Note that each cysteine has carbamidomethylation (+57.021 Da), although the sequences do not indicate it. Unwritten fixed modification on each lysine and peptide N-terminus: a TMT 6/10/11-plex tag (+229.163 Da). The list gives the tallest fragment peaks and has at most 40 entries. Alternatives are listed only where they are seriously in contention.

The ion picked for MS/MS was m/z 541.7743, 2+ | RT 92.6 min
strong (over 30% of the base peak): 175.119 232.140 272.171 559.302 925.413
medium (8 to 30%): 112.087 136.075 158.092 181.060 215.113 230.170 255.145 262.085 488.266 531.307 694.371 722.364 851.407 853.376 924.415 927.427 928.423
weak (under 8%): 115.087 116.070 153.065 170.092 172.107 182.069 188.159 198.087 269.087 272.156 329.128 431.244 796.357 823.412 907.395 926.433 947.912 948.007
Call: GGSGAYEGR
Match confidence: 0.99
Calculated mass: 1081.5355 Da
Explained intensity: 51%
Cleavages seen: 7 of 8
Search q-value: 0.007
Species: Chlamydomonas reinhardtii
Neutral mass: 1081.534 Da
Interpreted peaks:
  112.087 imm(R-NH3)
  136.075 imm(Y)
  158.092 y1-NH3
  175.119 y1
  215.113 y2-NH3
  230.170 tag ion
  232.140 y2
  431.244 b3
  488.266 b4
  531.307 a5
  559.302 b5
  694.371 a6
  722.364 b6
  796.357 y8
  823.412 a7
  851.407 b7

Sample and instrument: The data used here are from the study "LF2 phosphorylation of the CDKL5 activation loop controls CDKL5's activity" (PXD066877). The sample under study is from Chlamydomonas reinhardtii. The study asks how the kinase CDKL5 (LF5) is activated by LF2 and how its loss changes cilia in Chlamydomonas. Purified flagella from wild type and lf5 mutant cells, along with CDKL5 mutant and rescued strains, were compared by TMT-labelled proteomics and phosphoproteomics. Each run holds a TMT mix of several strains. Conditions of this sample: method: TMT 6-plex, Q Exactive Plus. Peptides were generated by digestion with trypsin. Acquired with HCD fragmentation.